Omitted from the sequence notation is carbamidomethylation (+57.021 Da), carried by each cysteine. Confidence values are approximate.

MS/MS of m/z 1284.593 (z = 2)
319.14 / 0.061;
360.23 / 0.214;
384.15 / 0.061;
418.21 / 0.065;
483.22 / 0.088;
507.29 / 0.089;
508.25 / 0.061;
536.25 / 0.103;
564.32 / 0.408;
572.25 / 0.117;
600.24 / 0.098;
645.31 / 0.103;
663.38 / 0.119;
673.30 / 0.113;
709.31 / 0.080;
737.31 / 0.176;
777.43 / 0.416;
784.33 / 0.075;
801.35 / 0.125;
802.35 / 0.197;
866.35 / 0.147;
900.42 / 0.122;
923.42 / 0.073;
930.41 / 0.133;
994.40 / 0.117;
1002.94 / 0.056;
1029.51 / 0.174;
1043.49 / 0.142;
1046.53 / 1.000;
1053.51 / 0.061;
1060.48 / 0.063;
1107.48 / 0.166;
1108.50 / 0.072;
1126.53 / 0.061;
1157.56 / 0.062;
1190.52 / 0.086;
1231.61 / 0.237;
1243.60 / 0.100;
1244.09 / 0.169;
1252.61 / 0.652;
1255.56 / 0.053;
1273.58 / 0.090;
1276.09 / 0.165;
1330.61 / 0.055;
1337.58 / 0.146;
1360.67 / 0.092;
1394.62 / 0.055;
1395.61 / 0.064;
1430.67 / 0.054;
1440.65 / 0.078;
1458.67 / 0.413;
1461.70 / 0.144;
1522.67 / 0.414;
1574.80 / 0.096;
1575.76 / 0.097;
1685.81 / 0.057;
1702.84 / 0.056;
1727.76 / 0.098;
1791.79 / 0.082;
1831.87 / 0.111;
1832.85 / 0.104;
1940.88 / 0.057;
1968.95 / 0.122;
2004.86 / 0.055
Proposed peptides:
1. SVEM(ox)HHEQLTEGQPGDNVGFNVK, 99%
Calculated mass: 2567.1711 Da
Matched intensity: 76%
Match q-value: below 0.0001
Precursor neutral mass: 2567.171 Da
Residues whose order the peaks leave open: S1-M4, T10-E11, G12-Q13, P14-D16, N21-K23
Fragment assignments: int. GFN = 319.14, y3 = 360.23, int. PGDN = 384.15, int. NVGF = 418.21, int. PGDNV = 483.22, y4 = 507.29, int. HEQL = 508.25, b5-CH4SO = 536.25, y5 = 564.32, a5 = 572.25, b5 = 600.24, y6 = 663.38, b6-CH4SO = 673.30, a6 = 709.31, b6 = 737.31, y7 = 777.43, b14-H2O++ = 801.35, b7-CH4SO = 802.35, b7 = 866.35, b8-CH4SO = 930.41, b8 = 994.40, b18++ = 1002.94, y10-NH3 = 1029.51, b9-CH4SO = 1043.49, y10 = 1046.53, y19++ = 1053.51, b9 = 1107.48, y11-NH3 = 1157.56, b10-H2O = 1190.52, y12 = 1231.61, b11-CH4SO = 1273.58, p-NH3++ = 1276.09, b12-CH4SO = 1330.61, b11 = 1337.58, b13-CH4SO = 1458.67, y14 = 1461.70, b13 = 1522.67, y15 = 1574.80, y16-NH3 = 1685.81, y16 = 1702.84, b16-CH4SO = 1727.76, y17 = 1831.87, b18-CH4SO = 1940.88, y18 = 1968.95, b18 = 2004.86

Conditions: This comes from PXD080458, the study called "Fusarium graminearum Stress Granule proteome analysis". Sampled organism(s): Fusarium graminearum. The sample: extract: stress granule-enriched fraction. Digest: trypsin. The instrument used was Q Exactive.